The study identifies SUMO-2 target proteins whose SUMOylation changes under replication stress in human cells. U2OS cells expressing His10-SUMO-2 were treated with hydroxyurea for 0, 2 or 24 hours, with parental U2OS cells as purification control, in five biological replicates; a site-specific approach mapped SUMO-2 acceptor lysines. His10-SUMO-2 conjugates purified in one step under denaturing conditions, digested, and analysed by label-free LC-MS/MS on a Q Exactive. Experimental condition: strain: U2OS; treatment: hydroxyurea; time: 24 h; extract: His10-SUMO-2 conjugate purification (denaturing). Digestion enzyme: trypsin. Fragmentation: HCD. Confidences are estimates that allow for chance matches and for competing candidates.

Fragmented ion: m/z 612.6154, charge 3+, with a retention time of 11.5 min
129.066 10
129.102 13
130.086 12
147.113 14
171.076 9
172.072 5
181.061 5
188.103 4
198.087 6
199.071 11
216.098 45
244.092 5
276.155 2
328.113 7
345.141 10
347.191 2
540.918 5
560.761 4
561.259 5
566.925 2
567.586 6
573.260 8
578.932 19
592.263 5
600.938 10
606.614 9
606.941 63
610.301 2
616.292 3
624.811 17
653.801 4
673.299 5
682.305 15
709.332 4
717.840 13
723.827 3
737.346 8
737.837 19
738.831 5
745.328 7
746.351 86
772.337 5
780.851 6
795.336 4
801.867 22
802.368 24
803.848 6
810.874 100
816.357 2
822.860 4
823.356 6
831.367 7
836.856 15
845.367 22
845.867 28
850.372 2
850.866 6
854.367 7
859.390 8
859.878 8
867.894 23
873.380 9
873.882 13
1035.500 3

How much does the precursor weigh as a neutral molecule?
It comes to 1834.824 Da, via (m/z − 1.00728) × 3.

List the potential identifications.
TNEGGEGRAGGSRMEAEK, high

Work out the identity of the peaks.
- AG internal, 129.066
- y1-H2O, 129.102
- y1-NH3, 130.086
- y1, 147.113
- a2, 188.103
- b2-H2O, 198.087
- b2-NH3, 199.071
- b2, 216.098
- NE internal, 244.092
- y2, 276.155
- b3-NH3, 328.113
- b3, 345.141
- y3, 347.191
- y16^3, 540.918
- y17^3, 578.932
- prec-H2O^3, 606.614
- prec-NH3^3, 606.941
- y12-NH3^2, 616.292
- y12^2, 624.811
- y14-NH3^2, 709.332
- y14^2, 717.840
- y15-H2O^2, 737.346
- y15-NH3^2, 737.837
- b15^2, 745.328
- y15^2, 746.351
- b16-NH3^2, 772.337
- b16^2, 780.851
- y16-H2O^2, 801.867
- y16-NH3^2, 802.368
- y16^2, 810.874
- b17-NH3^2, 836.856
- b17^2, 845.367
- b17^2 iso1, 845.867
- b9-H2O, 854.367
- y17-NH3^2, 859.390
- y17^2, 867.894
- y10, 1035.500